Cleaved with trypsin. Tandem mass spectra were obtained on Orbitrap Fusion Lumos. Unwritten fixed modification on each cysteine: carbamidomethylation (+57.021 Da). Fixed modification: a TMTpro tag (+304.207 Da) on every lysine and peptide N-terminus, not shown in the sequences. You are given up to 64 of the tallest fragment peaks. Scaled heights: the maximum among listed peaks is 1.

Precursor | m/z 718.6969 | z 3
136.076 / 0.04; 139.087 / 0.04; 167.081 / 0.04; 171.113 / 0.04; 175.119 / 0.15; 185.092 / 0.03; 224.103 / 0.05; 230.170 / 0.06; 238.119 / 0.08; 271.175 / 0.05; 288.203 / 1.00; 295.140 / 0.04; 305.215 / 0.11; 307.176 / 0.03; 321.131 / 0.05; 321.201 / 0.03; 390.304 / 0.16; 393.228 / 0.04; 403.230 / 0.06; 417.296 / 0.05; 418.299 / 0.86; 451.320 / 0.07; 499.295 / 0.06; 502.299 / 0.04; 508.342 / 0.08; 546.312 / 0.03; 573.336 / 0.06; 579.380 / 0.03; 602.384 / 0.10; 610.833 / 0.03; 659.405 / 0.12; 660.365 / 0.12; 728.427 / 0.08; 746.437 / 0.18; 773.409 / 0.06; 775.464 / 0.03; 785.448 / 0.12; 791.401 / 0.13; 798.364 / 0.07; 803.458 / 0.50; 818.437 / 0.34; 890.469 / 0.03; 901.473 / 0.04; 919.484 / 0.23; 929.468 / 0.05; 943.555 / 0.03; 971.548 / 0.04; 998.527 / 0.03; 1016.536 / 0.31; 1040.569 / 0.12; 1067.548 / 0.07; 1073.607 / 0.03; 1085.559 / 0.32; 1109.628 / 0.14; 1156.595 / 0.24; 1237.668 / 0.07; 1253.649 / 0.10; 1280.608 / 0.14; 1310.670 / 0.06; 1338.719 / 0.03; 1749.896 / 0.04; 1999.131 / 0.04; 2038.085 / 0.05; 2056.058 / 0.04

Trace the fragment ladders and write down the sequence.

With m/z 718.6969 and charge 3+, the precursor has a neutral mass of 2153.069 Da.

y series (read from the C-terminus; start 19.018, water plus a proton):
y1 175.119: +156.101 = R
y2 288.203: +113.084 = L/I
y3 403.230: +115.027 = D
y4 502.299: +99.069 = V
y5 573.336: +71.037 = A
y6 660.365: +87.029 = S
y8 818.437: +158.072 = a gap that may be A + S, or G + T (this step gives no order)
y9 919.484: +101.047 = T
y10 1016.536: +97.052 = P
Remaining mass between the last y ion and MH+: 1137.54 = residues left unassigned

The b-ion series, read from the N-terminus, with a start of 1.007 (one proton):
b1 418.299: +417.292 = L/I with the terminal +304.21
b3 602.384: +184.085 = a gap that may be P + S (this step gives no order)
b4 659.405: +57.021 = G
b5 746.437: +87.032 = S
b6 803.458: +57.021 = G
b8 971.548: +168.090 = a gap that may be A + P (this step gives no order)

Joining the ladders at b 971.548 and y 1016.536: 167.00 = S(+79.97)

Putting the steps together: L[184.085 Da]GSG[168.090 Da]S[Phospho]PT[158.072 Da]SAVDLR. This is not a full sequence. Leu and Ile weigh the same, so both are written L.

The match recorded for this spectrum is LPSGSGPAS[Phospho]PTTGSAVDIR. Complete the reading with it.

- PS: calculated 184.085, observed 184.085
- PA: calculated 168.090, observed 168.090
- TG: calculated 158.069, observed 158.072
Whole peptide: calculated 2153.069 Da, measured 2153.069.

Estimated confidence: 0.99
Peak labels: y2+ (288.203), b1+ (418.299), b6+ (803.458), y8+ (818.437), y11-H3PO4+ (1085.559), y10+ (1016.536), y12-H3PO4+ (1156.595), y9+ (919.484), b5+ (746.437), a1+ (390.304), y1+ (175.119), b6-H2O+ (785.448), b4+ (659.405), y6+ (660.365), b9-H3PO4+ (1040.569), whole tag (305.215), b3+ (602.384), y13-H3PO4+ (1253.649), b5-H2O+ (728.427), y14-H3PO4+ (1310.670), y3+ (403.230), y5+ (573.336), y2-NH3+ (271.175), b8+ (971.548), internal-PS-H2O (167.081), y9-H2O+ (901.473), y4+ (502.299), internal-AV (171.113), y10-H2O+ (998.527), a6+ (775.464), a8+ (943.555), internal-PS (185.092)